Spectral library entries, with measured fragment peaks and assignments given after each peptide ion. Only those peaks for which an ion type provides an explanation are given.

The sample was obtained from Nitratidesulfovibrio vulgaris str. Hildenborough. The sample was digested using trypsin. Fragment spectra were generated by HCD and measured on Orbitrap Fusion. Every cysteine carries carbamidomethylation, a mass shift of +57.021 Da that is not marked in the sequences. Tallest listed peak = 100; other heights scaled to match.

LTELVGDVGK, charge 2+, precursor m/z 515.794
187.145:66 [a2]
197.129:50 [b2-H2O]
204.135:20 [y2]
215.140:64 [b2]
270.182:76 [internal LVG]
303.204:55 [y3]
326.172:27 [b3-H2O]
344.182:16 [b3]
475.252:100 [y5]
574.323:64 [y6]
687.407:67 [y7]
816.449:80 [y8]
917.496:54 [y9]
How sure: 99%

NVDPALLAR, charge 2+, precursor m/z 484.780
141.103:7 [internal PA-CO]
169.098:13 [internal PA]
175.120:11 [y1]
185.129:4 [internal AL]
186.125:48 [a2]
214.120:15 [b2]
312.121:6 [b3-NH3]
320.713:6 [y6^2]
472.324:4 [y4]
640.417:100 [y6]
755.440:29 [y7]
How sure: 95%

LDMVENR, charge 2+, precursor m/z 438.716
104.053:27 [immonium M]
158.093:13 [y1-NH3]
175.120:72 [y1]
201.124:41 [a2]
229.119:37 [b2]
272.137:18 [y2-NH3]
289.163:39 [y2]
400.196:4 [y3-H2O]
418.207:39 [y3]
500.248:4 [y4-NH3]
517.275:61 [y4]
631.290:8 [y5-NH3]
648.316:92 [y5]
745.327:14 [y6-H2O]
763.343:100 [y6]
How sure: 99%

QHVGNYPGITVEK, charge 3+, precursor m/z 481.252
110.072:9 [immonium H]
129.103:14 [y1-H2O]
130.087:5 [y1-NH3]
136.076:100 [immonium Y]
147.113:13 [y1]
155.082:15 [internal PG]
173.129:10 [internal TV-CO]
201.123:8 [internal TV]
248.115:14 [b2-H2O]
249.100:29 [b2-NH3]
254.150:9 [internal GIT-H2O]
258.145:14 [y2-H2O]
266.126:15 [b2]
268.167:11 [internal PGI]
272.162:5 [internal GIT]
276.157:21 [y2]
348.168:14 [b3-NH3]
365.195:10 [b3]
369.215:9 [internal PGIT]
372.220:33 [y7^2]
375.227:9 [y3]
468.284:5 [internal PGITV]
475.227:18 [b9-NH3^2]
476.273:26 [y4]
518.249:25 [b5-H2O]
519.231:27 [b5-NH3]
536.260:27 [b5]
589.359:10 [y5]
597.328:8 [internal PGITVE]
646.379:49 [y6]
681.313:8 [b6-H2O]
682.299:17 [b6-NH3]
699.324:25 [b6]
743.432:53 [y7]
How sure: 99%

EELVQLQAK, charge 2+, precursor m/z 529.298
101.071:12 [immonium Q]
102.056:7 [a1]
129.103:17 [y1-H2O]
130.087:4 [y1-NH3]
147.113:12 [y1]
185.166:18 [internal LV-CO]
200.140:4 [y2-H2O]
201.124:4 [y2-NH3]
213.161:7 [internal LV]
218.151:22 [y2]
228.135:15 [internal VQ]
231.098:42 [a2]
241.083:26 [b2-H2O]
242.151:10 [internal QL]
259.093:43 [b2]
313.189:4 [internal LQA]
328.200:12 [y3-H2O]
329.183:18 [y3-NH3]
341.220:13 [internal LVQ]
346.210:30 [y3]
354.167:35 [b3-H2O]
370.209:7 [internal QLQ]
372.178:12 [b3]
441.248:6 [internal QLQA]
453.236:13 [b4-H2O]
454.305:4 [internal LVQL]
459.294:53 [y4]
470.262:10 [internal ELVQ]
570.327:55 [y5-NH3]
587.354:100 [y5]
686.422:73 [y6]
799.508:48 [y7]
911.528:9 [y8-NH3]
How sure: 99%

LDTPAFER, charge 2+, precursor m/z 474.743
175.120:16 [y1]
201.124:32 [a2]
229.119:37 [b2]
310.165:37 [y5^2]
451.235:19 [y3]
522.269:34 [y4]
619.323:100 [y5]
817.390:14 [y7-H2O]
835.399:14 [y7]
How sure: 99%